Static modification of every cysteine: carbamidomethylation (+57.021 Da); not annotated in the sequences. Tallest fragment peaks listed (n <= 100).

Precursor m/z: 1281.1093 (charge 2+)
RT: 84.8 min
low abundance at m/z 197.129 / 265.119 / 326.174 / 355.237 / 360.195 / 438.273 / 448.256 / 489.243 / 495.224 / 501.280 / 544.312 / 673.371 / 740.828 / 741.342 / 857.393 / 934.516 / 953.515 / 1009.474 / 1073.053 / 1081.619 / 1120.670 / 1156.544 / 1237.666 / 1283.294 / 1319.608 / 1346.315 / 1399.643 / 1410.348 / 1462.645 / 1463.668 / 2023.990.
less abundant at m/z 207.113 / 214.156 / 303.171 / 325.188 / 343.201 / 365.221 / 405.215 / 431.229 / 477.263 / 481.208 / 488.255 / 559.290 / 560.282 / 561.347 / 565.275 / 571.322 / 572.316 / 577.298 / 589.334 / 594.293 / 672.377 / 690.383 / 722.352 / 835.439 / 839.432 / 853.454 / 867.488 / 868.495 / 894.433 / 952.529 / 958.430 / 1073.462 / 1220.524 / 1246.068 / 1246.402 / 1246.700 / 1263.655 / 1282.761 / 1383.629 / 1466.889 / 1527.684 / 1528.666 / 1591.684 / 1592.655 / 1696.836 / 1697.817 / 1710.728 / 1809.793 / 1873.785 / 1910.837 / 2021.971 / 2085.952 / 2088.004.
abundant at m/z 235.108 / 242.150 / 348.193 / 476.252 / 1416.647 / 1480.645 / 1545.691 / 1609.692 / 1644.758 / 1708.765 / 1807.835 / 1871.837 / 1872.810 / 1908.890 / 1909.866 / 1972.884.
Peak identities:
* 565.275 = y4+
* 857.393 = y6+ +YE
* 958.430 = y7+ +T
* 1073.462 = y8+ +D
* 1220.524 = y9+ +F
* 1480.645 = y11+ +PY
* 740.828 = y11++
* 1609.692 = y12+ +E
* 1708.765 = y13+ +V
* 1871.837 = y14+ +Y
* 1972.884 = y15+ +T
* 2085.952 = y16+ +I
* 235.108 = b2+ +AY
* 348.193 = b3+ +I
* 476.252 = b4+ +Q
* 589.334 = b5+ +I
* 690.383 = b6+ +T
* 853.454 = b7+ +Y
* 952.529 = b8+ +V
* 501.280 = y4-CH4SO+
* 894.433 = y7-CH4SO+
* 1416.647 = y11-CH4SO+
* 1462.645 = y11-H2O+
* 1545.691 = y12-CH4SO+
* 1591.684 = y12-H2O+
* 1592.655 = y12-NH3+
* 1644.758 = y13-CH4SO+
* 1807.835 = y14-CH4SO+
* 571.322 = b5-H2O+
* 572.316 = b5-NH3+
* 672.377 = b6-H2O+
* 835.439 = b7-H2O+
* 934.516 = b8-H2O+
* 207.113 = a2+
* 448.256 = a4+
* 214.156 = IQ-CO internal
* 242.150 = IQ internal
* 265.119 = TY internal
* 325.188 = QIT-H2O internal
* 326.174 = VEP internal
* 343.201 = QIT internal
* 355.237 = IQI internal
* 405.215 = YIQ internal
Proposed peptides:
#1 AYIQITYVEPYFDTYEM[Oxidation]KDR (prob. 0.99)
Modified residues: oxidation on M17; Calculated mass: 2560.1832 Da; Intensity explained: 66%; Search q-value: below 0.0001; Source protein: Dedicator of cytokinesis protein 7 (DOCK7, Q96N67); Protein positions: 1909-1928; Species: Homo sapiens; Measured neutral mass: 2560.204 Da; Order not fixed by the main ion series: A1-Y2, P10-Y11, Y15-E16, M17-R20

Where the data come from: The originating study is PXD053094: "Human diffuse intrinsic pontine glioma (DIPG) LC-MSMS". The sample analysed here came from Homo sapiens. The sample: material: anti-Flag immunoprecipitate from whole-cell lysate; extract: Flag affinity pull-down, SDS-PAGE gel bands. The protease here was trypsin. Acquired on Q Exactive HF with HCD.